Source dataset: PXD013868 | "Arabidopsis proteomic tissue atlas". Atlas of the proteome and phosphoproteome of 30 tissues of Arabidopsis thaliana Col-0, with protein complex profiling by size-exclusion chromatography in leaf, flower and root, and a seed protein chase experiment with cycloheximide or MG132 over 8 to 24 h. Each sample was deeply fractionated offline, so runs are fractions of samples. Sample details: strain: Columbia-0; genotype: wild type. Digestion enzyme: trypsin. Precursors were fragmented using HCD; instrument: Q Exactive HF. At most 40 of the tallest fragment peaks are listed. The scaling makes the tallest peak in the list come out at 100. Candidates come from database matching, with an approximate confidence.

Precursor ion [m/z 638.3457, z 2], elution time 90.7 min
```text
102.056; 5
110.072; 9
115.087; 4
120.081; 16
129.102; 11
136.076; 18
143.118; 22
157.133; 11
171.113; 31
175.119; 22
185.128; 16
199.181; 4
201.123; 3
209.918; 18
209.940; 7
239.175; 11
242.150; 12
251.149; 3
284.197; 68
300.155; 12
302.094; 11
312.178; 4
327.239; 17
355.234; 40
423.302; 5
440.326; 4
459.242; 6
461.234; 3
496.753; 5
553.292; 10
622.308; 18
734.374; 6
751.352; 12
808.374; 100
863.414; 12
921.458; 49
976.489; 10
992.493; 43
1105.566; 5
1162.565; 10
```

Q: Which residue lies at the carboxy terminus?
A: Arginine, written R.

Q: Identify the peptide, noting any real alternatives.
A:
1. GLLALGEYFHR	99%

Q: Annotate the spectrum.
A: 102.056 [Imm-E], 110.072 [Imm-H], 120.081 [Imm-F], 136.076 [Imm-Y], 143.118 [a2], 157.133 [int. LA-CO], 171.113 [b2], 175.119 [y1], 185.128 [int. LA], 242.150 [int. ALG], 284.197 [b3], 312.178 [y2], 327.239 [a4], 355.234 [b4], 459.242 [y3], 461.234 [y7++], 496.753 [y8++], 553.292 [y9++], 622.308 [y4], 751.352 [y5], 808.374 [y6], 921.458 [y7], 992.493 [y8], 1105.566 [y9]
Looks chimeric with: LGELEMDLLDK, 2+, precursor 638.33. Ions: 300.155 [b3], 734.374 [y6], 863.414 [y7], 1162.565 [y10]